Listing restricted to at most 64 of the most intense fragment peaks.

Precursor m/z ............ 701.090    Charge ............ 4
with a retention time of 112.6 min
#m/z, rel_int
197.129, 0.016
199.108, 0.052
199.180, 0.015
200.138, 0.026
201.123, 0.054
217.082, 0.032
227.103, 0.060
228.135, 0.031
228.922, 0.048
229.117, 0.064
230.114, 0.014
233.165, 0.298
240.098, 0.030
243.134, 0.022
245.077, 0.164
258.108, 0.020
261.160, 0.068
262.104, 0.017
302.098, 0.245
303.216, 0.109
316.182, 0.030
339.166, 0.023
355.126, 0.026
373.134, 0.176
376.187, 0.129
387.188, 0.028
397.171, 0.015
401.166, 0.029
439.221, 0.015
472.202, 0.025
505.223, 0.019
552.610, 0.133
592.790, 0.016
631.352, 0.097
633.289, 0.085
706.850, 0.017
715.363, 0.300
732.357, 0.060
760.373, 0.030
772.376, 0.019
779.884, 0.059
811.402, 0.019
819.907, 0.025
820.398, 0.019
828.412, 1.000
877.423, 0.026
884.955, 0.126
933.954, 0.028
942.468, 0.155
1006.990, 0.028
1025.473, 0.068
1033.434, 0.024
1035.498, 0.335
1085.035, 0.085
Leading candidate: FLDEQVGEDLPEPVRAEMDAQEKR
How sure: 99%
PTMs: none; Monoisotopic mass: 2800.3338 Da; Bond coverage: 13 of 23; Source protein: Phosphoenolpyruvate carboxykinase [GTP] (pck-2, O02286); Precursor neutral mass: 2800.331 Da; Residues whose order the peaks leave open: F1-L2, E4-Q5, P13-E17, M18-D19, A20-E22, K23-R24
Matched peaks:
- y_2 +KR, 303.216
- y_5 +AQE, 631.352
- y_5++, 316.182
- y_7 +MD, 877.423
- y_12++, 715.363
- y_13++ +E, 779.884
- y_14++ +P, 828.412
- y_14+++, 552.610
- y_15++ +L, 884.955
- y_16++ +D, 942.468
- y_17++ +E, 1006.990
- y_18++ +G, 1035.498
- y_19++ +V, 1085.035
- b_2 +FL, 261.160
- b_3 +D, 376.187
- b_5 +EQ, 633.289
- b_6 +V, 732.357
- y_12-NH3++, 706.850
- y_16-NH3++, 933.954
- a_2, 233.165
- int PV, 197.129
- int PE-CO, 199.108
- int QV-CO, 200.138
- int LD-CO, 201.123
- int DE-CO, 217.082
- int PE, 227.103
- int QV, 228.135
- int LD, 229.117
- int EQ-CO, 230.114
- int EQ-H2O, 240.098
- int DE, 245.077
- int EQ, 258.108
- int GED, 302.098
- int DEQ-H2O, 355.126
- int DEQ, 373.134
- int VGED, 401.166
- int DEQV, 472.202

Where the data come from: The sample was taken from Caenorhabditis elegans. Conditions of this sample: material: whole animals, neuronal proteins labelled by TurboID; genotype: pan-neuronal pkc-1(A160E) gain of function; pan-neuronal TurboID; time: young adult; extract: streptavidin-enriched proteins, total peptides. Enzyme: trypsin. Fragmentation was carried out by HCD, with Q Exactive HF as the instrument.